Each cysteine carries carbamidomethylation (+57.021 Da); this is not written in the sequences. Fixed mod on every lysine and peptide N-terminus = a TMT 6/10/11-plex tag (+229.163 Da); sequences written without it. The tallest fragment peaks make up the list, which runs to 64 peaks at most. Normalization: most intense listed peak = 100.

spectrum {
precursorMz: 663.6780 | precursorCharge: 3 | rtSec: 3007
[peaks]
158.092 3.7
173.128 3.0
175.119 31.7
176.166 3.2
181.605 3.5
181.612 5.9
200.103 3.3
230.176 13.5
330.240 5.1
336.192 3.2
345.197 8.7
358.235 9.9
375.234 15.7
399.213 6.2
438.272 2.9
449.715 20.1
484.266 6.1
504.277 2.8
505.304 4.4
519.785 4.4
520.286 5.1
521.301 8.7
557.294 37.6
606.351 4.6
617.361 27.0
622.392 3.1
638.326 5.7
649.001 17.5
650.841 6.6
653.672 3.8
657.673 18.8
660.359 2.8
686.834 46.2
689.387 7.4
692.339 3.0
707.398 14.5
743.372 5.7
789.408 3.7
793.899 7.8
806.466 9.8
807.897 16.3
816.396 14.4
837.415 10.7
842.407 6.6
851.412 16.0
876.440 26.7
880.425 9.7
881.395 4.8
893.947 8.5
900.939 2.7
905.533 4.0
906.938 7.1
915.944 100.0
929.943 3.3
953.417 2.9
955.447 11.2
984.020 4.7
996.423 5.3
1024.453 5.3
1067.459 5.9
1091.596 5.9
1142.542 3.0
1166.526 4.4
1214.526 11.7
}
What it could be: {"QFTTVVADSGDIESIR + a sodium ion in place of a proton (+21.982 Da) (site open)": "90%"}
Protein match: Transaldolase A (talA, P0A869) | Location: 9-24 | Species: Escherichia coli | Measured neutral mass: 1988.012 Da
Ion assignments: 158.09 is y(1)-NH3+; 175.12 is y(1)+; 375.23 is y(3)+; 504.28 is y(4)+; 617.36 is y(5)+; 657.67 is precursor-H2O+++; 689.39 is b(4)-H2O+; 692.34 is y(13)++; 707.40 is b(4)+; 789.41 is y(7)+; 806.47 is b(5)+; 816.40 is y(15)++; 876.44 is y(8)+; 905.53 is b(6)+; 996.42 is y(9)-NH3+; 1067.46 is y(10)-NH3+; 1166.53 is y(11)-NH3+

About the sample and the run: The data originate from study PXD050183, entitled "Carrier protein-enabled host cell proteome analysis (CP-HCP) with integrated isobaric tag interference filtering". Sampled organism(s): Escherichia coli. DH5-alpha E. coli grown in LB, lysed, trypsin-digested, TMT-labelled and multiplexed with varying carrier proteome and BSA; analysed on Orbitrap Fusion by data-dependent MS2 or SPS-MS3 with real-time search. Sample conditions: strain: DH5-alpha; material: cell lysate digest; medium: LB broth. Proteolysis was carried out with trypsin. Fragmentation: HCD; instrument: Orbitrap Fusion.